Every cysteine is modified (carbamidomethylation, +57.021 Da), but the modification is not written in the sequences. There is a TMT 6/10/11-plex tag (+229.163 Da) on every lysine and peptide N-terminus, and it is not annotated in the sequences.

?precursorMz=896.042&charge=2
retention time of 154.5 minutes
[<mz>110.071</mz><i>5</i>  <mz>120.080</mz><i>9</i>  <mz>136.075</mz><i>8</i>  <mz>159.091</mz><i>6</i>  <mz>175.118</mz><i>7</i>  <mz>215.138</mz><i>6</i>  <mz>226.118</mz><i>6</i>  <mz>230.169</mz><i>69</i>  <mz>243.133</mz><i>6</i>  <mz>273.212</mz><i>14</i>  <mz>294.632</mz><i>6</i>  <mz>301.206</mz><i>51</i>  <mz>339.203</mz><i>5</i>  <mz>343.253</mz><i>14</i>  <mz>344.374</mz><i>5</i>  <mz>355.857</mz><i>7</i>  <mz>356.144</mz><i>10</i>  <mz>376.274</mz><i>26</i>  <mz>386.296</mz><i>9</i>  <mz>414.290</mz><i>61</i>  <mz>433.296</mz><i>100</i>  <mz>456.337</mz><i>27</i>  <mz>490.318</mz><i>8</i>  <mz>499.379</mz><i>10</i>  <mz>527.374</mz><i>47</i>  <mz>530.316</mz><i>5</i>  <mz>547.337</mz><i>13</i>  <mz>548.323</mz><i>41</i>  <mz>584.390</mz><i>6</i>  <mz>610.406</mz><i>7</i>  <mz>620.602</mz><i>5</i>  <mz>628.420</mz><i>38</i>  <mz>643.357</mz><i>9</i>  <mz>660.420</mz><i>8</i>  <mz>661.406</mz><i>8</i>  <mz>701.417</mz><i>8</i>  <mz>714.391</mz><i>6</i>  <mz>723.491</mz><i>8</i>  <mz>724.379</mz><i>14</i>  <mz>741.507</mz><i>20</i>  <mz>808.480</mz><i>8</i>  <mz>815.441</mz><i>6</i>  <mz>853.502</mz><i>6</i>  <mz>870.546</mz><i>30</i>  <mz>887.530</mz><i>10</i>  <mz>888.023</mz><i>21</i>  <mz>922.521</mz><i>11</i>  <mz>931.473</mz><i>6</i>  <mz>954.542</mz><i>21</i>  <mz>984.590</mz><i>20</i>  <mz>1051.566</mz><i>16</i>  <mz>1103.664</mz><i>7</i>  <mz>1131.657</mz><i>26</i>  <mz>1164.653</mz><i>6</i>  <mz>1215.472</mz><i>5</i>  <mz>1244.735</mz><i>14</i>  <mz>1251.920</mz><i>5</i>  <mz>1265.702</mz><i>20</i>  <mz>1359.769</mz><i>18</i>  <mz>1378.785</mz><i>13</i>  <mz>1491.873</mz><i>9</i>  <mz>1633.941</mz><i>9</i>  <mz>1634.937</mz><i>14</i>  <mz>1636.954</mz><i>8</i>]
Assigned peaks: y1 +K 376.274, y2 +G 433.296, y3 +N 547.337, y4 +I 660.420, b1 +A 301.206, b2 +L 414.290, b3 +L 527.374, b4 +T 628.420, b5 +L 741.507, b6 +E 870.546, b7 +N 984.590, b8 +F 1131.657, b9 +I 1244.735, y3-17 530.316, y10-18 1359.769, b4-18 610.406, b5-18 723.491, a1 273.212, a2 386.296, a3 499.379, a8 1103.664, parent-17(2+) 887.530, internal LT 215.138, internal LE 243.133, Imm-F 120.080, cleaved tag 230.169
Matches:
  ALLTLENFINGK, probability 99%
Modified residues: only the fixed ones
Theoretical neutral mass: 1790.0708 Da
Intensity explained: 61%
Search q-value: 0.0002
Taxon: Felis catus
Order taken from the database: none

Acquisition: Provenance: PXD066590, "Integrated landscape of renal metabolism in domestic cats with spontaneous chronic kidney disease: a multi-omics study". Derived from Felis catus. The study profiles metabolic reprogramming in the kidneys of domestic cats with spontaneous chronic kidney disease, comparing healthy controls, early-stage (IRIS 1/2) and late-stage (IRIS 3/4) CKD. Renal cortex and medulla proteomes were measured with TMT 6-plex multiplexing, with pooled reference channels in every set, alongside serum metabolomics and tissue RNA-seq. Recorded for this sample: material: kidney cortex. The protease used was trypsin. For these measurements the instrument was Orbitrap Fusion Lumos.